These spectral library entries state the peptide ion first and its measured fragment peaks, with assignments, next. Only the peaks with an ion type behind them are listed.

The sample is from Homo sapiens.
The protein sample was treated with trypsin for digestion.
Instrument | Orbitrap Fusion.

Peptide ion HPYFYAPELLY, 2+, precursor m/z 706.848
[
136.074  881 immonium Y
182.080  1632 y_1
199.106  493 int. PE-CO
199.179  576 int. LL-CO
227.101  2444 int. PE
227.174  440 int. LL
235.117  1320 b_2
295.164  2211 y_2
340.185  1283 int. PEL
380.171  1006 b_3-H2O
390.177  475 b_6++
398.180  287 b_3
408.189  285 int. PYF
438.705  859 b_7++
453.269  311 int. PELL
503.226  717 b_8++
545.245  739 b_4
634.342  362 y_5
642.291  651 int. PYFYA
690.304  360 b_5-H2O
761.341  1501 b_6-H2O
779.350  6152 b_6
977.445  346 a_8
987.433  2825 b_8-H2O
1005.445  10000 b_8
1090.531  1271 a_9
1100.519  2473 b_9-H2O
1118.529  7891 b_9
1213.601  290 b_10-H2O
1231.612  660 b_10
]
Confidence: firm